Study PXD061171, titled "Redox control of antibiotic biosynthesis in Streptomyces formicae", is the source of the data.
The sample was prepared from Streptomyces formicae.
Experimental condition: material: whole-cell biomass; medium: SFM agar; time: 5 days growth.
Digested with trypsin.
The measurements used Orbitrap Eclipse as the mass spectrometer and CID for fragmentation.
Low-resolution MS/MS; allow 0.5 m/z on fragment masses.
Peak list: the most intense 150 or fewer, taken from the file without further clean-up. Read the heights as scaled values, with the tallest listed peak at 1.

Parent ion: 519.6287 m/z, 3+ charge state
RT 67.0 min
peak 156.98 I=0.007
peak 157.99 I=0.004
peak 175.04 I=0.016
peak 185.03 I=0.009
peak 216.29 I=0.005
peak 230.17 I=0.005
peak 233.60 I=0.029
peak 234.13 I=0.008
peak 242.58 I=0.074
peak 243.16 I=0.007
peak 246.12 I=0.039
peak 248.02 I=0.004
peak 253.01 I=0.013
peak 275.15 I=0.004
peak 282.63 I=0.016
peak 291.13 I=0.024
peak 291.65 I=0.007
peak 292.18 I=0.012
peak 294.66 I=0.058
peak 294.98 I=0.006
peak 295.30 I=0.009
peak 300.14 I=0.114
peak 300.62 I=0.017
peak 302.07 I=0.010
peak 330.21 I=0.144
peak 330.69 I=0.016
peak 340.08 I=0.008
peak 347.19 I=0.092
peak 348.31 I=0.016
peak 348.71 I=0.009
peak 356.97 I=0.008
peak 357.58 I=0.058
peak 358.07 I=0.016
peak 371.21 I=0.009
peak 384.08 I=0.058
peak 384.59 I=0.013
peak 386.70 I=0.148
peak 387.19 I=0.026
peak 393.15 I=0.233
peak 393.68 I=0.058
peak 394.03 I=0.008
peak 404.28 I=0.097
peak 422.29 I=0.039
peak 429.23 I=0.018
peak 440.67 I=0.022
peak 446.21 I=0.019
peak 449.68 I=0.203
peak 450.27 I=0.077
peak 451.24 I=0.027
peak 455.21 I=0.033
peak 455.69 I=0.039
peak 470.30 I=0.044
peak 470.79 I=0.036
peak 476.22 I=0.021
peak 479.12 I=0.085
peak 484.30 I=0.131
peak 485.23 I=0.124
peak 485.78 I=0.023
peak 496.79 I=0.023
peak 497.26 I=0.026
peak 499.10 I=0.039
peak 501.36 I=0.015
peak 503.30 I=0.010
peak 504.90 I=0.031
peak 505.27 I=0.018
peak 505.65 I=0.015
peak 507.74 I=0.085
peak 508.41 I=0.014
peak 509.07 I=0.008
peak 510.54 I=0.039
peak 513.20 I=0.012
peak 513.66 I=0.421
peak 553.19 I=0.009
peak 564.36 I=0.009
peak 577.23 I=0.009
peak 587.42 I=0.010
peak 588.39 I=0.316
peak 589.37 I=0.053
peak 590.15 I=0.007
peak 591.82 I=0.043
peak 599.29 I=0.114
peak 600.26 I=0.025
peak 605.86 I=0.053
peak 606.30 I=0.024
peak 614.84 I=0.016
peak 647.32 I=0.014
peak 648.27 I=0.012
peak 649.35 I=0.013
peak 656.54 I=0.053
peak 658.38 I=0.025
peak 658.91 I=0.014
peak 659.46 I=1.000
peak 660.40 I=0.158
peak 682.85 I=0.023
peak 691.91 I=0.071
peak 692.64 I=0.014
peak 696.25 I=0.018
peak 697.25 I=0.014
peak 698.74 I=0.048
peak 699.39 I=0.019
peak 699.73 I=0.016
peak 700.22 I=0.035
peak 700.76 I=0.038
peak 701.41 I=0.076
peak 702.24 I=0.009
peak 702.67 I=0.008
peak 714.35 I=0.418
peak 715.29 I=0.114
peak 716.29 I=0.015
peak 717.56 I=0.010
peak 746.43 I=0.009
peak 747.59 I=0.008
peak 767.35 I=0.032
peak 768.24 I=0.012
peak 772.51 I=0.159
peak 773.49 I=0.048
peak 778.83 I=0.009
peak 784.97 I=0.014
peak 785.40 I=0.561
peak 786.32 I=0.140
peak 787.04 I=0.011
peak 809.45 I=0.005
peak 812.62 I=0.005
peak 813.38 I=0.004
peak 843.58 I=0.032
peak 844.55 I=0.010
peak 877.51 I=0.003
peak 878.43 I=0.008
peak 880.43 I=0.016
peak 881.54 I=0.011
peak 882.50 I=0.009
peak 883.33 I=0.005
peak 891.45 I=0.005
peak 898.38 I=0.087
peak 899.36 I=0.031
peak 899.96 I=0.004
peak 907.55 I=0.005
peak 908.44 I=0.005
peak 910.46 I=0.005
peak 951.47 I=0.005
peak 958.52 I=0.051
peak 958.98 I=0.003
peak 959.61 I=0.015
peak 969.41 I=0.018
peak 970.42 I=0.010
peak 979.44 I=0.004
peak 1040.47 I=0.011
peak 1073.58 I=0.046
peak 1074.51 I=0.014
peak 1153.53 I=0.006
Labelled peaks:
y2	246.12
y5++ or y8+++	300.14
y3-NH3 or b4++	330.21
y3	347.19
y6++	357.58
b5++	386.70
y7++	393.15
b1	404.28
b6++	422.29
y8++	449.68
b7-H2O++	470.79
y4	484.30
parent-H2O+++	513.66
b3	588.39
b3 iso1	589.37
y5	599.29
y5 iso1	600.26
b9++	605.86
b10++	656.54
b4	659.46
b4 iso1	660.40
b11++	691.91
y6	714.35
y6 iso1	715.29
y7-H2O	767.35
y7-H2O iso1	768.24
b5	772.51
b5 iso1	773.49
y7	785.40
y7 iso1	786.32
b6	843.58
b6 iso1	844.55
y8	898.38
y8 iso1	899.36
b7	958.52
b8	1073.58
b8 iso1	1074.51
Top hit: [TMTpro]-VLAAIADDHTAR
Confidence: very high
Modifications: a TMTpro tag on the N-terminus; Elemental formula: C61[13C]7H114N18[15N]2O21; Cleavages seen: 10 of 11; Observed mass: 1555.864 Da; Stretches of unproven order: L2-A3